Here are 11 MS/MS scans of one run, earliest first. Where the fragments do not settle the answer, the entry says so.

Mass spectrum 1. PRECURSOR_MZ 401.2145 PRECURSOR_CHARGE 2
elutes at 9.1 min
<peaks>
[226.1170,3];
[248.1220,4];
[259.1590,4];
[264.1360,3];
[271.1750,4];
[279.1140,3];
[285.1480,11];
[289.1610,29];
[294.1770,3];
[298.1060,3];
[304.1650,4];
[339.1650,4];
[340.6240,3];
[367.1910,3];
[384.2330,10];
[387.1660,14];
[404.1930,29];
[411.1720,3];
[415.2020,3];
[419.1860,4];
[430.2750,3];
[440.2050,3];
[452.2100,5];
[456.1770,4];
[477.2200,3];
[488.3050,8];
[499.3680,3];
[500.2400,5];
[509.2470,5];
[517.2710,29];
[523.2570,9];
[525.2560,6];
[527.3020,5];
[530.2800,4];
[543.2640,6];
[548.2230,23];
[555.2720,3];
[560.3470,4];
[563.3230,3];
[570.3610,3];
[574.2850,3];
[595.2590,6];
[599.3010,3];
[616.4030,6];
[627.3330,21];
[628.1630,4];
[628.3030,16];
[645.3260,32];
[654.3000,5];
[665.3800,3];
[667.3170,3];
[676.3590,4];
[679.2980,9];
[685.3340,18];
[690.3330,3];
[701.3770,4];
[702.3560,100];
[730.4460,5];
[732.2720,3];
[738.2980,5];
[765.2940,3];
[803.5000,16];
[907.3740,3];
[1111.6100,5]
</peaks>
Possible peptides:
1) VGQIDNR (confidence 95%)
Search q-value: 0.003 | Residues whose order the peaks leave open: N6-R7
Assignments:
289.1610: y2
387.1660: y3-NH3
404.1930: y3
500.2400: y4-NH3
517.2710: y4
627.3330: y5-H2O
628.3030: y5-NH3
645.3260: y5
685.3340: y6-NH3
702.3560: y6

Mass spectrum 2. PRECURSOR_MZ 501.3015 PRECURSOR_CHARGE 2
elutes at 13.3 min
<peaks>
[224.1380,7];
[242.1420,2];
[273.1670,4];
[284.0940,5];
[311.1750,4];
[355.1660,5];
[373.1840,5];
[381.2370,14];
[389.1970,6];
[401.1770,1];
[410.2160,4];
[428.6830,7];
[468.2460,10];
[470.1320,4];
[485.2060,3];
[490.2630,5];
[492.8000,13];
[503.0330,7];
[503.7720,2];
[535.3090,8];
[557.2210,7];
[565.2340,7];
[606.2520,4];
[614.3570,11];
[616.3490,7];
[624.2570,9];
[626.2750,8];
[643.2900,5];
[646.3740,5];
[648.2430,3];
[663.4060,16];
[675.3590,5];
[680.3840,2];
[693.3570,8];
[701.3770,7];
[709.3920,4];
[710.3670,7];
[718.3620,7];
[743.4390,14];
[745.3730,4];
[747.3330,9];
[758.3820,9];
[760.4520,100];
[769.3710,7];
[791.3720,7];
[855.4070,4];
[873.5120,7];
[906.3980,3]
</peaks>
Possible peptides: none found

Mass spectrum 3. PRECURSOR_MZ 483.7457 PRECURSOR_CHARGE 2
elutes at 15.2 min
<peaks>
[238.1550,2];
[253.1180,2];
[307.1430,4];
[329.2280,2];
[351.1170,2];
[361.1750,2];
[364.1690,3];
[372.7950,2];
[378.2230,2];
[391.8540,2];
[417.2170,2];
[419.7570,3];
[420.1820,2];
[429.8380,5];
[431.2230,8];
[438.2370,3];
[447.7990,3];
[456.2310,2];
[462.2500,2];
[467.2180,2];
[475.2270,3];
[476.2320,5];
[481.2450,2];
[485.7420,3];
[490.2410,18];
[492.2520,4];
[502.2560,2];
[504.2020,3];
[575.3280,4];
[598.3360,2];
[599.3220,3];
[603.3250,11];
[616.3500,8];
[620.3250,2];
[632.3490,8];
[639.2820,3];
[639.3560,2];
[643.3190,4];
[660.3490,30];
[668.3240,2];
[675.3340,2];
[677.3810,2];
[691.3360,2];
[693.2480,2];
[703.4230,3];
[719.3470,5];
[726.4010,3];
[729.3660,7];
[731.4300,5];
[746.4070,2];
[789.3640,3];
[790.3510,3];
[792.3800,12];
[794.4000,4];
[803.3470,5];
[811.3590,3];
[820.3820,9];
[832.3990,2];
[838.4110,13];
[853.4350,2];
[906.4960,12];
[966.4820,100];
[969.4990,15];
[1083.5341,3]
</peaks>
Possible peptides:
1) RFGEIGC[Carbamidomethyl]K (confidence 50%)
2) something unlisted (confidence 50%)
Assignments:
307.1430: y2
364.1690: y3
462.2500: a4
475.2270: parent-NH3++
490.2410: b4
575.3280: a5
603.3250: b5
632.3490: a6
643.3190: b6-NH3
660.3490: b6
792.3800: y7-H2O
803.3470: b7-NH3
820.3820: b7
966.4820: parent

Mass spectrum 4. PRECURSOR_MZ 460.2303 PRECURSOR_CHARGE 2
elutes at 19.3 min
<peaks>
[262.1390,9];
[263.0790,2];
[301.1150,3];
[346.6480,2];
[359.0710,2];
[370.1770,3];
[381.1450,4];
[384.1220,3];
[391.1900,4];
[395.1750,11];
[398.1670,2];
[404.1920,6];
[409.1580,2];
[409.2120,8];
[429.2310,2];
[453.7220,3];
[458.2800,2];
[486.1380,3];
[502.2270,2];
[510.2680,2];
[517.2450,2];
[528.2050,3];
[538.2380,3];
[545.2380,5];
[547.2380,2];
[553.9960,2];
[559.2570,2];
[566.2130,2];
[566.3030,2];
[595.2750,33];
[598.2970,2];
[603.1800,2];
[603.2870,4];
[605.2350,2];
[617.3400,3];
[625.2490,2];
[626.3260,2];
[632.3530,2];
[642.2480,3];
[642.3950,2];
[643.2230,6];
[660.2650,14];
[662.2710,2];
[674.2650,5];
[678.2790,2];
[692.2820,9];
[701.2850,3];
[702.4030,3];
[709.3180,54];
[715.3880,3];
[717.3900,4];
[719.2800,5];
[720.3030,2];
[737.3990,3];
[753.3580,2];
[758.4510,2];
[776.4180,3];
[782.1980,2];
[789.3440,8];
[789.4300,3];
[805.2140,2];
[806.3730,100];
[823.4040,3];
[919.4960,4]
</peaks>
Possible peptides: unknown

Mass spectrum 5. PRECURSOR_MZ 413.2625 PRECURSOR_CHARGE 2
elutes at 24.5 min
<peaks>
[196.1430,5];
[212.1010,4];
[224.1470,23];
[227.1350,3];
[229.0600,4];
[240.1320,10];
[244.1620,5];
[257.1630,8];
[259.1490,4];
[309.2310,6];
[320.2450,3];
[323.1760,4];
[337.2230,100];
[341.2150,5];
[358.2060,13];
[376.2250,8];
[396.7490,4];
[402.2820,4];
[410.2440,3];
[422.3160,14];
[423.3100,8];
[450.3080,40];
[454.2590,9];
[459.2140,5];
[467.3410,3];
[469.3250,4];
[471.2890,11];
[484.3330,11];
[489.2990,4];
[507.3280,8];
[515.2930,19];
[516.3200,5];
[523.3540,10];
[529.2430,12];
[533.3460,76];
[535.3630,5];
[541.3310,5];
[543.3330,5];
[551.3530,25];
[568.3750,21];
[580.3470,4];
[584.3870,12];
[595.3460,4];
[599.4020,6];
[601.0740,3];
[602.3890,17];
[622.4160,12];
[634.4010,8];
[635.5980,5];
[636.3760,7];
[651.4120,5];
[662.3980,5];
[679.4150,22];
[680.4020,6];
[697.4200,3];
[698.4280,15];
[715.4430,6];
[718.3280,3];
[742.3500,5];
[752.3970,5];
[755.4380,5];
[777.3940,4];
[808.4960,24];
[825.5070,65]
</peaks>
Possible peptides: no peptide assigned

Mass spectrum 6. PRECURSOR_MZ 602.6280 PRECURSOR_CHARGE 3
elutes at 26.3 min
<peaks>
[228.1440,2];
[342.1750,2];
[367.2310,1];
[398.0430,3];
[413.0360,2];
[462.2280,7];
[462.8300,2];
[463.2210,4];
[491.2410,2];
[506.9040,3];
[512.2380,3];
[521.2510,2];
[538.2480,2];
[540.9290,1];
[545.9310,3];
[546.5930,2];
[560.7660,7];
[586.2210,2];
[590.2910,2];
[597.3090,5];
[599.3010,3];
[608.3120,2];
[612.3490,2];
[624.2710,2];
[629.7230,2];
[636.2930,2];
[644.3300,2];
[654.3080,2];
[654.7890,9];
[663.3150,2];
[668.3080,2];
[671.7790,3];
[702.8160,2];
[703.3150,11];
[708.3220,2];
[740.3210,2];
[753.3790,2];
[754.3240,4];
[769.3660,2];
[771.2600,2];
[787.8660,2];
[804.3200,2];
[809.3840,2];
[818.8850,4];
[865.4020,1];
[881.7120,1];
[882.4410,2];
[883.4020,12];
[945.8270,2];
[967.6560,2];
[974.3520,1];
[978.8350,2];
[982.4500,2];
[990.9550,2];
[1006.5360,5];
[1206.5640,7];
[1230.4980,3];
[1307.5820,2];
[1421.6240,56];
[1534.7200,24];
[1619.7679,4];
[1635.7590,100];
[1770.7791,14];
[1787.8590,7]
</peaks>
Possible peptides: no reliable match

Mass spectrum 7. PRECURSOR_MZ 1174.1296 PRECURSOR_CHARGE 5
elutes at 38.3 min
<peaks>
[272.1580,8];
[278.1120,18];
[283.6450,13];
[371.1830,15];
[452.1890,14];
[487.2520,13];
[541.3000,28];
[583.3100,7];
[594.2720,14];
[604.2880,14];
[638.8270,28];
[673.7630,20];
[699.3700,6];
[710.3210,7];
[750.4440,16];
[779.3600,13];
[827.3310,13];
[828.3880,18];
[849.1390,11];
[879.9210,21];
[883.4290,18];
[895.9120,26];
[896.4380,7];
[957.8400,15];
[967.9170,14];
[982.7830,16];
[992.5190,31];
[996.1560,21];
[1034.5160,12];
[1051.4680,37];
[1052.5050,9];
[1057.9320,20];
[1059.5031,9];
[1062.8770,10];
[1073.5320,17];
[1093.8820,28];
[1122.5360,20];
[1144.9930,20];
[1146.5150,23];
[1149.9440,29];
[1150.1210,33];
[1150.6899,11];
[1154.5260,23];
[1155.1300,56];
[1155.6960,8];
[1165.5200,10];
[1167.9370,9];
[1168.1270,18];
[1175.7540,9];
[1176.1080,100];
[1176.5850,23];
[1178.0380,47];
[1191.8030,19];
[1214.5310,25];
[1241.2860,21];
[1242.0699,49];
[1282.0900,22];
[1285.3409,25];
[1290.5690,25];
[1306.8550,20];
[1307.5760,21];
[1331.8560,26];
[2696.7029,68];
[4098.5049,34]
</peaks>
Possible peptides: no peptide assigned

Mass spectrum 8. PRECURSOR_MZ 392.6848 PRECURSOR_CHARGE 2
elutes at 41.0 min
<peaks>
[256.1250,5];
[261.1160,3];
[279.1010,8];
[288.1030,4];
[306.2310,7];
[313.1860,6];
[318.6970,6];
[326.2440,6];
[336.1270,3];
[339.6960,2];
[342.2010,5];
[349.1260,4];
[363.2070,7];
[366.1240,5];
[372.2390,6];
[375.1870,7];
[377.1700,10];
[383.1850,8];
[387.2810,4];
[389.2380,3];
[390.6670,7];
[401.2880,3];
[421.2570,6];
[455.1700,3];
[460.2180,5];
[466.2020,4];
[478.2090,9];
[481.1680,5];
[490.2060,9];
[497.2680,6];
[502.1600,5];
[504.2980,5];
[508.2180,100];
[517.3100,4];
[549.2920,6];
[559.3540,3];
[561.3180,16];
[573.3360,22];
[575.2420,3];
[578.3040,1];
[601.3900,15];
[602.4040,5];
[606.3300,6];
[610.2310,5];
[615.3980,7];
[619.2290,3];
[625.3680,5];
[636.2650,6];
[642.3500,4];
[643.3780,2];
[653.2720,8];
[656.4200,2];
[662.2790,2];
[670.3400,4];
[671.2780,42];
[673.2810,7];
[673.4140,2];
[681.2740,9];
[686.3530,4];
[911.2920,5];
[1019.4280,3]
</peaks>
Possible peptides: no peptide assigned

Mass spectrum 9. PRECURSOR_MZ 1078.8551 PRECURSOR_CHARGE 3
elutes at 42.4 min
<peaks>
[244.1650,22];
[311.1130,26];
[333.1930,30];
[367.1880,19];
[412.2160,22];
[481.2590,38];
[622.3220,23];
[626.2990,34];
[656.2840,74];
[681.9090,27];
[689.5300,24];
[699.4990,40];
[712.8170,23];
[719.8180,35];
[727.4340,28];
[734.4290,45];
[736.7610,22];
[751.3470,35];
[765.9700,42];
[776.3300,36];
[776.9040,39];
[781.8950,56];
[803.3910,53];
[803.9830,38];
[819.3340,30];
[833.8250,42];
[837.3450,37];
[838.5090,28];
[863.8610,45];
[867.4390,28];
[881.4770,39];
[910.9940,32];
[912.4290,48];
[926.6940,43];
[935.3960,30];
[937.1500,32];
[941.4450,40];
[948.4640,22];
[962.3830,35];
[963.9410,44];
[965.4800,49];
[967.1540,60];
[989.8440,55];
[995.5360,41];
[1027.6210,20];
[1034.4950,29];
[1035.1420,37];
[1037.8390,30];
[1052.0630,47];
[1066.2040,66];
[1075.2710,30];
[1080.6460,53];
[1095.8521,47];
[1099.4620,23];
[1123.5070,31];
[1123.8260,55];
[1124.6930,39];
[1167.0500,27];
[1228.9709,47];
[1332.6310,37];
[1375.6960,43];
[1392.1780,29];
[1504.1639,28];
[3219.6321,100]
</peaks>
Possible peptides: unknown

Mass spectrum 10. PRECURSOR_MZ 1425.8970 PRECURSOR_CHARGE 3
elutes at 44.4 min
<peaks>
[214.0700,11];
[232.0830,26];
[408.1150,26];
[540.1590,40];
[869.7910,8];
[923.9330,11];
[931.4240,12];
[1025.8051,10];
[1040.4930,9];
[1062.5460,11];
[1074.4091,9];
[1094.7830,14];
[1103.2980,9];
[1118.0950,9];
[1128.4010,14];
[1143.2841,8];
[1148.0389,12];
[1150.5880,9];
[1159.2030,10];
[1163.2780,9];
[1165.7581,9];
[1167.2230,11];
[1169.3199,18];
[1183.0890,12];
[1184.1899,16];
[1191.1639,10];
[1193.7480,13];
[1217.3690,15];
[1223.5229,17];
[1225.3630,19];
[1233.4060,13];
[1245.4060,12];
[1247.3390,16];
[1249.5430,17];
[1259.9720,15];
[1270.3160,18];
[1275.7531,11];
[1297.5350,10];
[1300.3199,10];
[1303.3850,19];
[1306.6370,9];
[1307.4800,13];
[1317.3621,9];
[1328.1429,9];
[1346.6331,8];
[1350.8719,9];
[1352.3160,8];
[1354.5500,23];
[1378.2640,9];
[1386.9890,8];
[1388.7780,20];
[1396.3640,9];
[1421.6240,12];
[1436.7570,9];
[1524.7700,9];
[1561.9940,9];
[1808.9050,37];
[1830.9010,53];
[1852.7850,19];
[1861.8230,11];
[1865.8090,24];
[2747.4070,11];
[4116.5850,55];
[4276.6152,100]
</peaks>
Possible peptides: unassigned

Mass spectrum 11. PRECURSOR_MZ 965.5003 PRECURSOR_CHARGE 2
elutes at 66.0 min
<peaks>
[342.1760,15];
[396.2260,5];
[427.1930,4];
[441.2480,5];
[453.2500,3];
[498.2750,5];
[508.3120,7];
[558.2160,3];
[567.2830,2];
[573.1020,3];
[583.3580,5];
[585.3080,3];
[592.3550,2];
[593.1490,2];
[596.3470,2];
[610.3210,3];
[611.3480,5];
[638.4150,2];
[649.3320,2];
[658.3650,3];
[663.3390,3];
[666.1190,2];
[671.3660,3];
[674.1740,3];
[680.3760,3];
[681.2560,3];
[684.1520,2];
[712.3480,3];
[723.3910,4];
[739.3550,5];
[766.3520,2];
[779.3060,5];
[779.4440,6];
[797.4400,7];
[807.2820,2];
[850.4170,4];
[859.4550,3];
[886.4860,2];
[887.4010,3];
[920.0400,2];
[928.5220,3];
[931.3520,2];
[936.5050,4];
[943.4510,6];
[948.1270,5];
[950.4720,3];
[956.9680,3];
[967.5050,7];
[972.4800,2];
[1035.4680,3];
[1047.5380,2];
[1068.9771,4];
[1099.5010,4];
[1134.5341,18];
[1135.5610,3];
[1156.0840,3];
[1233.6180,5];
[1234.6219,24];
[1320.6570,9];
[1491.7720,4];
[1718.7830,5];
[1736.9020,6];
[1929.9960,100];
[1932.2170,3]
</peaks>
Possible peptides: no peptide assigned
Part of the spectrum fits: VNQVGLSVSGGFDYFITK (2+, m/z 965.99): b3 342.1760, b4 441.2480, y4 508.3120, b6 611.3480, y11 1233.6180

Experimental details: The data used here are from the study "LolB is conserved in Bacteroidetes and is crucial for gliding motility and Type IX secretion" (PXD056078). In terms of species, the sample is from Flavobacterium johnsoniae. Proteins were subjected to digestion with trypsin. Instrument used: timsTOF Pro.